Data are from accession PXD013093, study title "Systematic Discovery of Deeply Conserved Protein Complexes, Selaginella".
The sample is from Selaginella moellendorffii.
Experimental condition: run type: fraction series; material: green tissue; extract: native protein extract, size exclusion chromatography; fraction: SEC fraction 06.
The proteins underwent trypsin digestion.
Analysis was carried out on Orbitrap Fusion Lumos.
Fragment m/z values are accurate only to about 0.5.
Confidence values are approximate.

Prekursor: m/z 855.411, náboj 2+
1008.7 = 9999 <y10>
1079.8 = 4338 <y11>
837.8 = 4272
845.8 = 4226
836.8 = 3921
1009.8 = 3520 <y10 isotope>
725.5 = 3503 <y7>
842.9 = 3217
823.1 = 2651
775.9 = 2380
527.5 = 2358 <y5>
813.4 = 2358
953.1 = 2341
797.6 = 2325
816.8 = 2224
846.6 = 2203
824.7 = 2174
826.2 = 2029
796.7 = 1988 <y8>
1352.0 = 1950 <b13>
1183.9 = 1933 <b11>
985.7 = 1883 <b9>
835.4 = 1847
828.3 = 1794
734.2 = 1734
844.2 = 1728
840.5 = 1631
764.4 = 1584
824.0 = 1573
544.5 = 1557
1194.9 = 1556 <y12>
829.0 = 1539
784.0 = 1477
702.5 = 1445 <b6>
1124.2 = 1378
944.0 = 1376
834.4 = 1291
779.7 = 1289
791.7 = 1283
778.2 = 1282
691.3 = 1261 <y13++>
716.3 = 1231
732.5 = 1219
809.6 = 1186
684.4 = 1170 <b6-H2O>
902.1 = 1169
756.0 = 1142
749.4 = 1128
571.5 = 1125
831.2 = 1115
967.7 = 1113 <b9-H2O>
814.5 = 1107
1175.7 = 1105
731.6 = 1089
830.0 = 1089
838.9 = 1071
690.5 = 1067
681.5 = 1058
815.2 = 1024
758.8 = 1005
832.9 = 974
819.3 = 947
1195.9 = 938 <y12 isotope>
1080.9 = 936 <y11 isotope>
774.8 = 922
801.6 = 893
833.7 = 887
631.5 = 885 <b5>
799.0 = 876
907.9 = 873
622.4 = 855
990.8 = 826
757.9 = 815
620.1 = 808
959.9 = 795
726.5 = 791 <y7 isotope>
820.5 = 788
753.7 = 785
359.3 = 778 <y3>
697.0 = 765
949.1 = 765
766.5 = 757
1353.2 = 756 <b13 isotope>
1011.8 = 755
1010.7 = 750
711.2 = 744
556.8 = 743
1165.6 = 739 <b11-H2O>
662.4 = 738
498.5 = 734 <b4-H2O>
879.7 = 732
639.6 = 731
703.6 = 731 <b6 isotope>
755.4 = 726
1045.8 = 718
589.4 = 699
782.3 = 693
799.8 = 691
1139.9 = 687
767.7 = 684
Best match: ISEWDAPDAPTPAPSR
Reliability: 0.99
Formula: C75H112N20O26
Calculated monoisotopic mass: 1708.8057 Da
Backbone bonds with an ion: 8 of 15
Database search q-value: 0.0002
Precursor neutral mass: 1708.807 Da
Stretches of unproven order: I1-E3, P7-D8, P10-T11, P12-A13, P14-R16